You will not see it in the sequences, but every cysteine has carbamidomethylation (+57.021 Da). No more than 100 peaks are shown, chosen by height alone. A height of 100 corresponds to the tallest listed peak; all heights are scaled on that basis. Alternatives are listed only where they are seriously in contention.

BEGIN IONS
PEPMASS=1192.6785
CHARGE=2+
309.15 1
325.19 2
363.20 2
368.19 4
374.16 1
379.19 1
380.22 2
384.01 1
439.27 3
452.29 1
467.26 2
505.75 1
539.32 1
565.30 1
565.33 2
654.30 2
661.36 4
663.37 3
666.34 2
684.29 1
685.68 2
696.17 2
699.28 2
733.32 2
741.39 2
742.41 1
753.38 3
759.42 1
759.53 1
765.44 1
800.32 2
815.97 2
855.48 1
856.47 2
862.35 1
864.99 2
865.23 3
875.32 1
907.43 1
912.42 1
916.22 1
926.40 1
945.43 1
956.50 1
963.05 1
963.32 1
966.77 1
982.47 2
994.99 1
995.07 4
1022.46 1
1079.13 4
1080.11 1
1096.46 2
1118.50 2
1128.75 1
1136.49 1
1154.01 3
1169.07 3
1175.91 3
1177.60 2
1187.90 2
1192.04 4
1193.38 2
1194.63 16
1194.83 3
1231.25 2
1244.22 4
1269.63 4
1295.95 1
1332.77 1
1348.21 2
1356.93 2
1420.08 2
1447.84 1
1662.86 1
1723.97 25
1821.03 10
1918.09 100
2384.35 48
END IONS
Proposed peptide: AGVPAAPPPPPPPLAPPLIMENLK (0.90)
Mods: none; Monoisotopic mass: 2383.3338 Da; Error: +3.6 ppm; Matched intensity: 61%; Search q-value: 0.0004; Source protein: Leiomodin-1 (Lmod1, Q8BVA4); Observed mass: 2383.342 Da; Order not fixed by the main ion series: A1-V3, P11-K24
Fragment ions: 325.19: b4+, 363.20: internal APPP, 467.26: b6+, 661.36: b8+, 765.44: y14++, 855.48: b10+, 995.07: y19++, 1079.13: y21++, 1723.97: y16+, 1821.03: y17+, 1918.09: y18+, 2384.35: prec+

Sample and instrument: The specimen is from Mus musculus. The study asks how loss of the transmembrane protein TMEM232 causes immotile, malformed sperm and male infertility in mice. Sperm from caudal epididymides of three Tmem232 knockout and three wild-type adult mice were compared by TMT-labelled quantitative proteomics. Conditions of this sample: material: sperm from caudal epididymis; time: 8 weeks old; multiplexed genotypes: Tmem232 knockout and wild type. Proteins were cut into peptides with trypsin. Note that the instrument was timsTOF Pro. These are deconvoluted peaks, so an ion of higher charge, the precursor included, can appear at its 1+ m/z.